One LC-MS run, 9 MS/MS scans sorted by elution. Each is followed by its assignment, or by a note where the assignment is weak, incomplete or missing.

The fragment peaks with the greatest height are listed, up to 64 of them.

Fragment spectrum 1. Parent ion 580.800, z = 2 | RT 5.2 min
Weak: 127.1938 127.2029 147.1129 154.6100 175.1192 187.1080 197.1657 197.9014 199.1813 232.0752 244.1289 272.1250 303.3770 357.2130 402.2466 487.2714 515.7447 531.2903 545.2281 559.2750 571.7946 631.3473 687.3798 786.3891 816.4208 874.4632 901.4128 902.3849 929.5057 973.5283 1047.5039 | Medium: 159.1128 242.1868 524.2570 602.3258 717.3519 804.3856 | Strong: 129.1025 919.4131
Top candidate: no peptide assigned
Neutral mass: 1159.585 Da

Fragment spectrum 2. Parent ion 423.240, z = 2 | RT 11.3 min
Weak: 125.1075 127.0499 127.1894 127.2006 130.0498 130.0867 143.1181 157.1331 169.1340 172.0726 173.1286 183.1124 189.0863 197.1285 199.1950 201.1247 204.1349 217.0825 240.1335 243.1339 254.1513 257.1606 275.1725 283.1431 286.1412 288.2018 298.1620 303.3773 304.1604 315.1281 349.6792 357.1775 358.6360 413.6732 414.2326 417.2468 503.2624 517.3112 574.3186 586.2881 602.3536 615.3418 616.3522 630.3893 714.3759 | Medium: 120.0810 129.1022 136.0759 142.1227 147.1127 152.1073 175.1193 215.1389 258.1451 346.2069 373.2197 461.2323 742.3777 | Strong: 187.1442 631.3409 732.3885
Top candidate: LTGLDAQK (99%)
Neutral mass: 844.465 Da
Ions assigned: 147.1127 = y(1), 275.1725 = y(2), 346.2069 = y(3), 461.2323 = y(4), 574.3186 = y(5), 631.3409 = y(6), 732.3885 = y(7), 215.1389 = b(2), 129.1022 = y(1)-H2O, 130.0867 = y(1)-NH3, 257.1606 = y(2)-H2O, 258.1451 = y(2)-NH3, 714.3759 = y(7)-H2O, 197.1285 = b(2)-H2O, 254.1513 = b(3)-H2O, 187.1442 = a(2), 414.2326 = precursor-H2O(2+), 286.1412 = internal-GLD, 315.1281 = internal-DAQ, 357.1775 = internal-GLDA

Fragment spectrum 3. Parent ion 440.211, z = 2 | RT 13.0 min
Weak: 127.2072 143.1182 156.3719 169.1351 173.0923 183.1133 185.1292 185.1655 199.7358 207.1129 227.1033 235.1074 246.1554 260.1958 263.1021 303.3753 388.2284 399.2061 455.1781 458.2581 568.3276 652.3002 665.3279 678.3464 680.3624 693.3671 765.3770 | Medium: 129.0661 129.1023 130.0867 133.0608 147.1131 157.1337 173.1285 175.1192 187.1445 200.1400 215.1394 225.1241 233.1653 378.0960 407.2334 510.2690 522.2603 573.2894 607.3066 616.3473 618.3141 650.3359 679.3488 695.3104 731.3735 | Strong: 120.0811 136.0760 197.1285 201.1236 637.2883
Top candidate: no confident match
Neutral mass: 878.407 Da

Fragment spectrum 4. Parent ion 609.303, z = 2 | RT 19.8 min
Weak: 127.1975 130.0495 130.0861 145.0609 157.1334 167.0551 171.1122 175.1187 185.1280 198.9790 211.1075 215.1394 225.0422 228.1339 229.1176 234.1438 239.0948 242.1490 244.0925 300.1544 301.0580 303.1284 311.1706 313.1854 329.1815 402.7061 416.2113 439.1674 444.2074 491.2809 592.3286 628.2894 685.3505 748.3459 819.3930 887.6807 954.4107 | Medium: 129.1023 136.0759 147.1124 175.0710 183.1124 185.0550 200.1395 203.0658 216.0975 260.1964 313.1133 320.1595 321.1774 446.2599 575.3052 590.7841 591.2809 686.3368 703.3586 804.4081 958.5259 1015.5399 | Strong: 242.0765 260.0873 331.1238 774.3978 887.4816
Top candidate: no confident match
Neutral mass: 1216.591 Da

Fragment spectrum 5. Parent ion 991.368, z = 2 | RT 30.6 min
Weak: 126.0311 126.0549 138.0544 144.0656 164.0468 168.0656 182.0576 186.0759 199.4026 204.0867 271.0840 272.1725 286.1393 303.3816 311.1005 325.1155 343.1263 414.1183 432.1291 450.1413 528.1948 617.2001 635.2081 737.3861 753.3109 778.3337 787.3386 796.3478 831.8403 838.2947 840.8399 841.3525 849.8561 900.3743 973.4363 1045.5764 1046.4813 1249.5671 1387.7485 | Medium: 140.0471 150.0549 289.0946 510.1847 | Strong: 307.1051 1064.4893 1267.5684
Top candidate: unknown
Neutral mass: 1980.721 Da

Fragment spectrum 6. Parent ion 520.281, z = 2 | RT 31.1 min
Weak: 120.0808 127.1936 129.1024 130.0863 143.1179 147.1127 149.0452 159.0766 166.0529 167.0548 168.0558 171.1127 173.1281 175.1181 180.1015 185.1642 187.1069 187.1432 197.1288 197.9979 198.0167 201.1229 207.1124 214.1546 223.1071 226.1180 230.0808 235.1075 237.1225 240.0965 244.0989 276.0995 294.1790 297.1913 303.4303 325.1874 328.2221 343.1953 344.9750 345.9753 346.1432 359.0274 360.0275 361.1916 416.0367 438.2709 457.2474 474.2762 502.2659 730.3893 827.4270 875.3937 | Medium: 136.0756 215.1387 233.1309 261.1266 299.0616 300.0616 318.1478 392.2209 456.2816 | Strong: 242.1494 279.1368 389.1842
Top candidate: unassigned
Neutral mass: 1038.547 Da

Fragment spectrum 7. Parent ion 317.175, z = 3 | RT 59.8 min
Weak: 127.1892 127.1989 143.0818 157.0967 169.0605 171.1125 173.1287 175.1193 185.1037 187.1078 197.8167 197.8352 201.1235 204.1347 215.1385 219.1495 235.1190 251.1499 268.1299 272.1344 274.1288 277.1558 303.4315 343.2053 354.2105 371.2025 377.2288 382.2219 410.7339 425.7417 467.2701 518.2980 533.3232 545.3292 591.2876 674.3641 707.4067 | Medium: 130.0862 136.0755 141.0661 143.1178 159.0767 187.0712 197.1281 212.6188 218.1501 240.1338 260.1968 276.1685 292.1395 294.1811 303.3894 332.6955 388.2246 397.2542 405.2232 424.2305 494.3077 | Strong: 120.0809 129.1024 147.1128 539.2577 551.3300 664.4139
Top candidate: EGVRDVFK (95%)
Neutral mass: 948.503 Da
Ions assigned: 147.1128 = y(1), 294.1811 = y(2), 197.1281 = y(3)(2+), 332.6955 = y(5)(2+), 382.2219 = y(6)(2+), 410.7339 = y(7)(2+), 187.0712 = b(2), 129.1024 = y(1)-H2O, 130.0862 = y(1)-NH3, 276.1685 = y(2)-H2O, 277.1558 = y(2)-NH3, 169.0605 = b(2)-H2O, 268.1299 = b(3)-H2O, 424.2305 = b(4)-H2O, 212.6188 = b(4)-H2O(2+), 539.2577 = b(5)-H2O, 159.0767 = a(2), 371.2025 = internal-VRD, 120.0809 = imm. F
Probable co-eluting peptide: VGEIGPHLK/3 at m/z 317.19, with 157.0967 = b(2), 260.1968 = y(2), 397.2542 = y(3), 494.3077 = y(4), 551.3300 = y(5), 664.4139 = y(6)

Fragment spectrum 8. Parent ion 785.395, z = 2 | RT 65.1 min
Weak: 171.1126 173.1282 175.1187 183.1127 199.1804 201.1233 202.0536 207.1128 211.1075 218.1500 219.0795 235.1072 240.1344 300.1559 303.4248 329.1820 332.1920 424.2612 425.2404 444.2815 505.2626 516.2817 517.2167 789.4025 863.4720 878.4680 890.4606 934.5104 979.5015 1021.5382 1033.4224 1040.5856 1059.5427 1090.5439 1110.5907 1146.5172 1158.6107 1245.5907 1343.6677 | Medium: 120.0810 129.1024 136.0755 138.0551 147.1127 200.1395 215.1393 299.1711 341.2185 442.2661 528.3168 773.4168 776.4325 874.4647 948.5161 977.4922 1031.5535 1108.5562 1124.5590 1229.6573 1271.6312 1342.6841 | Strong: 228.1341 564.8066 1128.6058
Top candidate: none found
Neutral mass: 1568.775 Da
Seems to contain ions of: LNITPPASPVFGASAK/2 at m/z 785.44, with 147.1127 = y(1), 218.1500 = y(2), 228.1341 = b(2), 341.2185 = b(3), 442.2661 = b(4), 776.4325 = y(8), 1031.5535 = y(11), 1128.6058 = y(12), 1229.6573 = y(13)

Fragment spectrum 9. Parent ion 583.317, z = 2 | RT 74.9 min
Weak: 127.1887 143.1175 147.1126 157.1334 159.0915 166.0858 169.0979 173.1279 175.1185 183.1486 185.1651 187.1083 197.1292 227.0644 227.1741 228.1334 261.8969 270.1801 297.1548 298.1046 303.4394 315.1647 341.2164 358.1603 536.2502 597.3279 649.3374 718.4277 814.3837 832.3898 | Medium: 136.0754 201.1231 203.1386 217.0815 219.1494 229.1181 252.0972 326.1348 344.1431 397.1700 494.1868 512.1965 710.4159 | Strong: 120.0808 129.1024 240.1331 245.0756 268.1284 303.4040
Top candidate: no confident match
Neutral mass: 1164.619 Da

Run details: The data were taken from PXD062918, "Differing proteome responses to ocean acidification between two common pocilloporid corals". Sample source (organism): Stylophora pistillata. Experimental condition: material: whole body tissue; treatment: seawater pCO2 ~480 ppm (control); time: 62 days; medium: seawater at 28 C; method: Q Exactive HF, label-free. The sample was digested using trypsin. MS2 fragmentation method: HCD.